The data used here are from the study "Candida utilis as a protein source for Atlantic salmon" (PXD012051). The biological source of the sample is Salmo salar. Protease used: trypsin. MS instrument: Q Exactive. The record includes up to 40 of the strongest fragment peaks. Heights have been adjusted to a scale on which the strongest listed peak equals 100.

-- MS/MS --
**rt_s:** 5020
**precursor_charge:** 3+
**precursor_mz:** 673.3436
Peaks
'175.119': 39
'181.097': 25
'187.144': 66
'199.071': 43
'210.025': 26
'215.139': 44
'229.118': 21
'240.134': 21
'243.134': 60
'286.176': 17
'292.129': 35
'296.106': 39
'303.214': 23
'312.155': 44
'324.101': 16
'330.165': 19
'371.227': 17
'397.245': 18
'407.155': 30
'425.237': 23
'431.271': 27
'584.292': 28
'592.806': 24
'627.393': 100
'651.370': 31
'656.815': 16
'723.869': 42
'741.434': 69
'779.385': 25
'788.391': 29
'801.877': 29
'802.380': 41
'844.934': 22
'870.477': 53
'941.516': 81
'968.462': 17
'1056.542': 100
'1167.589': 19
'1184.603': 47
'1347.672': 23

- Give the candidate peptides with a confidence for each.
  * ESLLEVYQDAENPVQKR: secure, 99%

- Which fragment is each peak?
  175.12 → y1
303.21 → y2
431.27 → y3
627.39 → y5
741.43 → y6
870.48 → y7
941.52 → y8
1056.54 → y9
1184.60 → y10
592.81 → y10^2
1347.67 → y11
723.87 → y12^2
788.39 → y13^2
844.93 → y14^2
330.17 → b3
584.29 → y10-NH3^2
779.39 → y13-H2O^2
199.07 → b2-H2O
312.16 → b3-H2O
425.24 → b4-H2O
215.14 → internal LE-CO
229.12 → internal EV
243.13 → internal LE
292.13 → internal YQ
407.16 → internal YQD

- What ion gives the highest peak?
  The ion y9 gives the peak at m/z 1056.542; it corresponds to the last 9 residues (DAENPVQKR), charge 1+.